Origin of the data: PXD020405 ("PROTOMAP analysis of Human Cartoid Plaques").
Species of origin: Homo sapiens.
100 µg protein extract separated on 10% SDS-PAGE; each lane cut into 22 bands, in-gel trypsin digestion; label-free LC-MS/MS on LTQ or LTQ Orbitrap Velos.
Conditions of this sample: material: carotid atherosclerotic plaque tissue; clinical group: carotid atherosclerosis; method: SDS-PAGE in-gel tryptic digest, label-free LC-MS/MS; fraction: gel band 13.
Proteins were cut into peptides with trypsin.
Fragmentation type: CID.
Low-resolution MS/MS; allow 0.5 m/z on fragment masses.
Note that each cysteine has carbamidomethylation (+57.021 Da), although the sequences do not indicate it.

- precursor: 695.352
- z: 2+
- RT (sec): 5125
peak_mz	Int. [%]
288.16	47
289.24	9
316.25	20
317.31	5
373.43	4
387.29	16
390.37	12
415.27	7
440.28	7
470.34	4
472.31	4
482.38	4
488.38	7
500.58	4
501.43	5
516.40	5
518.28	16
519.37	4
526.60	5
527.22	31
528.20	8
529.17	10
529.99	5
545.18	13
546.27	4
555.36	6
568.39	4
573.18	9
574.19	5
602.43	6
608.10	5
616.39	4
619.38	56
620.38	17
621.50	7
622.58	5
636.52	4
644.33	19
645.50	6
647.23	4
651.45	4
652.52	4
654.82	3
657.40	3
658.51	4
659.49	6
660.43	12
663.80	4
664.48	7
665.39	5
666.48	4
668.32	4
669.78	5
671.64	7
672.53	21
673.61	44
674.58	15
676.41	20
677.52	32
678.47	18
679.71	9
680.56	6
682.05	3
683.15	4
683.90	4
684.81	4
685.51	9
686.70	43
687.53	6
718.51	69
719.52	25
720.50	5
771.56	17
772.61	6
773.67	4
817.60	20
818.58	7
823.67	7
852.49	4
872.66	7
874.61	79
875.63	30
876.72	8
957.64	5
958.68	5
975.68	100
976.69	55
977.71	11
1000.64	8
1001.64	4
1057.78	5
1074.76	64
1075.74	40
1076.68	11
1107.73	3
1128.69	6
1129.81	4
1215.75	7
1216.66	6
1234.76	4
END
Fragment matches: no assignments
Proposed sequence: no peptide assigned
Measured neutral mass: 1388.689 Da